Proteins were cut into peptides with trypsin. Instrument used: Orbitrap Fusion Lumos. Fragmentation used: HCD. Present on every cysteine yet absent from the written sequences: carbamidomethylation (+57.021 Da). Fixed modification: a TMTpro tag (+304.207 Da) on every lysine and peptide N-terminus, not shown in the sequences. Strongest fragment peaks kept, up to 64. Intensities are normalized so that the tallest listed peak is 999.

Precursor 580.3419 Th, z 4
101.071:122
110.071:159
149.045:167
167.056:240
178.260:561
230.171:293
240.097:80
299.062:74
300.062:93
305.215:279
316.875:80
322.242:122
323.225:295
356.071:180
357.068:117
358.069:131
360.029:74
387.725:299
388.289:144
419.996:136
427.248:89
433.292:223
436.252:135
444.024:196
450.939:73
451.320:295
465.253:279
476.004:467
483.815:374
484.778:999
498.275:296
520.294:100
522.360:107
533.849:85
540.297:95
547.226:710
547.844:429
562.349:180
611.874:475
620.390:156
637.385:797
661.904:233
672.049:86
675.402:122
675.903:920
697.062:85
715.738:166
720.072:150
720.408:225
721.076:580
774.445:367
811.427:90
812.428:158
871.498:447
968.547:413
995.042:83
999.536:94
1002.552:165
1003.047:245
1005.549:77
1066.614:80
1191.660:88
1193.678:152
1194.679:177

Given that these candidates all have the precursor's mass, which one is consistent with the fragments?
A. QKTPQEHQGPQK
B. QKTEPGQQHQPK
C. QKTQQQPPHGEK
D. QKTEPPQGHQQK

QKTQQQPPHGEK, listed as C. Matched ions (b and y): 3 for A, 3 for B, 13 for C and 3 for D.

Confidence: 99%
Peak labels:
* 101.071 = immonium Q
* 110.071 = immonium H
* 305.215 = whole tag
* 387.725 = y4++
* 427.248 = y5-H2O++
* 433.292 = b2++
* 436.252 = y5++
* 451.320 = y1+
* 483.815 = b3++
* 484.778 = y6++
* 540.297 = y7-NH3++
* 547.844 = b4++
* 562.349 = y2-H2O+
* 611.874 = b5++
* 637.385 = y3+
* 675.903 = b6++
* 774.445 = y4+
* 871.498 = y5+
* 968.547 = y6+